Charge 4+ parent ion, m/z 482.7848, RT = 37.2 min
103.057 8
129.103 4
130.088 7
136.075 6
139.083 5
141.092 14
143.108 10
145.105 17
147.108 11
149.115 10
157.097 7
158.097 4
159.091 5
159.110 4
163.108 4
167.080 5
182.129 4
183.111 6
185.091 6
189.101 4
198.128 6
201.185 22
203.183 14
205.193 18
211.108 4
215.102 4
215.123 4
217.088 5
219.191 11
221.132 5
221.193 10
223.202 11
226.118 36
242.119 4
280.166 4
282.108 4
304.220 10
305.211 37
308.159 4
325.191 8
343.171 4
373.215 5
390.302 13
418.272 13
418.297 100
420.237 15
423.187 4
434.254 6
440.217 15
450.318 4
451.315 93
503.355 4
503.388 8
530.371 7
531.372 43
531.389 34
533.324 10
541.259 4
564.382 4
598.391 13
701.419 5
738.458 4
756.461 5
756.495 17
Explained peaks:
451.315 → y1 +K[+304.2054]
598.391 → y2 +F
756.461 → y4 +GT
418.297 → b1 +[+304.2054]-L
531.389 → b2 +L
756.495 → b4 +PQ
738.458 → y4-H2O
390.302 → a1
503.388 → a2
325.191 → PQV internal
440.217 → PQVD internal
Putative IDs:
  [+304.2054]-LLPQVDTTGTFK[+304.2054] (prob. 99%)
Modified residues: an iTRAQ 8-plex tag on the N-terminus and an iTRAQ 8-plex tag on K12 | Elemental formula: C74[13C]14H146N20[15N]2O25 | Theoretical neutral mass: 1927.1240 Da | Share of listed intensity explained: 39% | Bonds covered: 6 of 11 | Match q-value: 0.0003 | Protein match: long-chain-fatty-acid--CoA ligase (SLC27A1, A0ABI8AAL1)

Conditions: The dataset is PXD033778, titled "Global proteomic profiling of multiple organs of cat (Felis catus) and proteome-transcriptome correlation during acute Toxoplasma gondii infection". The biological source of the sample is Felis catus. Sample conditions: time: 7 days post-infection. Digestion protease: trypsin. Data were collected on TripleTOF 5600.